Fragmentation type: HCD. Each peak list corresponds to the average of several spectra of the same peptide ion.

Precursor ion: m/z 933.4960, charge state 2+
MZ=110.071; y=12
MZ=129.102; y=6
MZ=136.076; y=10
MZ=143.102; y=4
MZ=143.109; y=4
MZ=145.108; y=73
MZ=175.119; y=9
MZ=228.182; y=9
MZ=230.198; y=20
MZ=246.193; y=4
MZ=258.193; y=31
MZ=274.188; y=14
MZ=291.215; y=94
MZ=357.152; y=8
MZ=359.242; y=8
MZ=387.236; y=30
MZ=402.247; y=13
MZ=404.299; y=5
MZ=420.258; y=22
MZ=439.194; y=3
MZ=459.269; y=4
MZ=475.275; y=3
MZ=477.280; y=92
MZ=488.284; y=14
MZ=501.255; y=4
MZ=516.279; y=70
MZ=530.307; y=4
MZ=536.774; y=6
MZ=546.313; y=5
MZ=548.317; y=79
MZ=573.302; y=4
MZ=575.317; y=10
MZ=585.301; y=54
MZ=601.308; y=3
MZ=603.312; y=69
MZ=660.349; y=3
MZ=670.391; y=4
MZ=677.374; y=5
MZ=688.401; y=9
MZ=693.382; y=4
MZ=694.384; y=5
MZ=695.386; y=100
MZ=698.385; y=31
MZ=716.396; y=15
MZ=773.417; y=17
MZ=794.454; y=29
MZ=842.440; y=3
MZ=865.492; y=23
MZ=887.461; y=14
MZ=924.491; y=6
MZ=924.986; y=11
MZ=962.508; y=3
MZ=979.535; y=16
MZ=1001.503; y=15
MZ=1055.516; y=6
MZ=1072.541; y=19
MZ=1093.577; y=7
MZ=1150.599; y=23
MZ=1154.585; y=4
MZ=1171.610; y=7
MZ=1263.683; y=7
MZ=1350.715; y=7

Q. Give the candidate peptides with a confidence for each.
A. (itraq4)-IEESLGNNAVFAGEK(itraq4) (0.99)

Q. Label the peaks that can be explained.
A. 145.108 -> tag ion; 230.198 -> a1+; 258.193 -> b1+; 274.188 -> y1-NH3+; 291.215 -> y1+; 357.152 -> GNNA internal; 359.242 -> a2+; 387.236 -> b2+; 402.247 -> y2-H2O+; 420.258 -> y2+; 459.269 -> y3-H2O+; 477.280 -> y3+; 488.284 -> a3+; 516.279 -> b3+; 530.307 -> y4-H2O+; 548.317 -> y4+; 575.317 -> a4+; 585.301 -> b4-H2O+; 603.312 -> b4+; 677.374 -> y5-H2O+; 688.401 -> a5+; 695.386 -> y5+; 698.385 -> b5-H2O+; 716.396 -> b5+; 773.417 -> b6+; 794.454 -> y6+; 865.492 -> y7+; 887.461 -> b7+; 924.491 -> precursor-H2O++; 924.986 -> precursor-NH3++; 962.508 -> y8-NH3+; 979.535 -> y8+; 1001.503 -> b8+; 1055.516 -> b9-NH3+; 1072.541 -> b9+; 1093.577 -> y9+; 1150.599 -> y10+; 1154.585 -> b10-NH3+; 1171.610 -> b10+; 1263.683 -> y11+; 1350.715 -> y12+

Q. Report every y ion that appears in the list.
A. y1, y2, y3, y4, y5, y6, y7, y8, y9, y10, y11 and y12.

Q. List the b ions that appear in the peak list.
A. b1, b2, b3, b4, b5, b6, b7, b8, b9 and b10.

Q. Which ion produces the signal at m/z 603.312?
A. The peak at m/z 603.312 is b4+: the first 4 residues (IEES), charge 1+.

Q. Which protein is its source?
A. Enolase (ENO, Q8IJN7), residues 426 to 440.